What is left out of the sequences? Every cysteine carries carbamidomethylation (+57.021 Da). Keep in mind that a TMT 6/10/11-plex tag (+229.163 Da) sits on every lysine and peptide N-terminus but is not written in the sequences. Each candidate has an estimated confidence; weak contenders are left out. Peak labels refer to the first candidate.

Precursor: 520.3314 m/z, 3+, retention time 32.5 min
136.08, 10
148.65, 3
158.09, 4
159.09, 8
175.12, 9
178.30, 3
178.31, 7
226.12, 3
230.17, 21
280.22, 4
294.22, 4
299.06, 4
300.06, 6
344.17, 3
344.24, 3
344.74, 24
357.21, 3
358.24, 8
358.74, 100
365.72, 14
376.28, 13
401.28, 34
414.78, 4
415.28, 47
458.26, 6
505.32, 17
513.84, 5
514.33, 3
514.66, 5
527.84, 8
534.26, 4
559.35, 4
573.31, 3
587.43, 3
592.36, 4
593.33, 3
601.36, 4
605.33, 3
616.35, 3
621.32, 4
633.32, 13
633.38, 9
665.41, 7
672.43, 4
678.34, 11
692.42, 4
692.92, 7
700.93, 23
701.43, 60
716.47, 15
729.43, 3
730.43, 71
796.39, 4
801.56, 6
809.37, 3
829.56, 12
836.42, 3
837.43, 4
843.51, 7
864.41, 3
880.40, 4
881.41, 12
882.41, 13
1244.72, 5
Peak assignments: 226.12 is internal PQ, 230.17 is tag ion, 294.22 is b1++, 357.21 is y4-NH3++, 358.74 is b2++, 365.72 is y4++, 376.28 is y1+, 415.28 is b3++, 505.32 is y2+, 514.33 is prec-H2O+++, 514.66 is prec-NH3+++, 527.84 is b5++, 587.43 is b1+, 592.36 is b6++, 616.35 is y3-NH3+, 633.38 is y3+, 716.47 is b2+, 730.43 is y4+, 801.56 is a3+, 829.56 is b3+, 843.51 is y5+
Putative peptide: KEIPQEK 0.99
PTMs: only the fixed ones
Error: +1.6 ppm
Matched intensity: 51%
Backbone bonds with an ion: 6 of 6
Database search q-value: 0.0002
Observed mass: 1557.972 Da
Order taken from the database: none

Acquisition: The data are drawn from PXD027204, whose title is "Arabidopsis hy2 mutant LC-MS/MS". Taxon: Arabidopsis thaliana. Sample conditions: strain: Col-4; material: seedlings; genotype: wild type; medium: half-strength Murashige and Skoog, 1% sucrose, agar; fraction: 5. The peptides come from proteins digested with trypsin. Instrument: Orbitrap Fusion Lumos, HCD.